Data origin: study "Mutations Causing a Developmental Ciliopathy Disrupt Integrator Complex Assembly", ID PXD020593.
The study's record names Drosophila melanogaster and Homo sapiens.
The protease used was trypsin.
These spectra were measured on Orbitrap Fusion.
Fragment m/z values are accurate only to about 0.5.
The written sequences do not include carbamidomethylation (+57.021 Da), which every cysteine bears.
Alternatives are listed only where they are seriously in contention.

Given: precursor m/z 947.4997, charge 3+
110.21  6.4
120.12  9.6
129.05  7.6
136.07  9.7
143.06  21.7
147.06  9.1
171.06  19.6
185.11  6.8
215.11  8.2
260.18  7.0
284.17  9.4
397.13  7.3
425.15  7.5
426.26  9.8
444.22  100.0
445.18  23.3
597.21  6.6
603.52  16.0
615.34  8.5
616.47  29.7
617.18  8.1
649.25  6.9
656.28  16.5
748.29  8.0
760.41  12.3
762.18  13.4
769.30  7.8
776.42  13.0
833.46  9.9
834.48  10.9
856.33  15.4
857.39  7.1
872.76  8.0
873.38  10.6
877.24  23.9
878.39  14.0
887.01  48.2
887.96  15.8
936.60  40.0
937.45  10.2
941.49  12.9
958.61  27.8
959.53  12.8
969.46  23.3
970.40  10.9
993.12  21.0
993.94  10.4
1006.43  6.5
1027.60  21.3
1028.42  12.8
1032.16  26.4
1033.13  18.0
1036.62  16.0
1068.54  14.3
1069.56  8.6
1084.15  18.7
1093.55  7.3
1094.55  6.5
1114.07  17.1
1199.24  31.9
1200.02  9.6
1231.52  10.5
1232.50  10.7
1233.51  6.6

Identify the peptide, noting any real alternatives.
GFGYVELENREDLIHVLSLPDPSIK (99%)

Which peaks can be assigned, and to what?
147.06: y1, 260.18: y2, 444.22: y4, 656.28: y6, 769.30: y7, 856.33: y8, 969.46: y9, 1068.54: y10, 603.52: y11++, 649.25: y17+++, 425.15: b4, 762.18: b13++, 887.01: b15++, 936.60: b16++, 993.12: b17++, 1036.62: b18++, 1093.55: b19++, 1199.24: b21++, 129.05: y1-H2O, 748.29: b7-H2O, 877.24: b8-H2O, 1027.60: b18-H2O++, 1084.15: b19-H2O++, 397.13: a4, 941.49: precursor-H2O+++, 120.12: immonium F, 136.07: immonium Y, 445.18: y4 isotope, 857.39: y8 isotope, 878.39: b8-H2O isotope, 970.40: y9 isotope, 1069.56: y10 isotope

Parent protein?
Eukaryotic initiation factor 4B (eIF4B, Q7PLL3, Drosophila melanogaster), residues 122 to 146.

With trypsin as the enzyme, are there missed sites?
Yes, 1: after R10.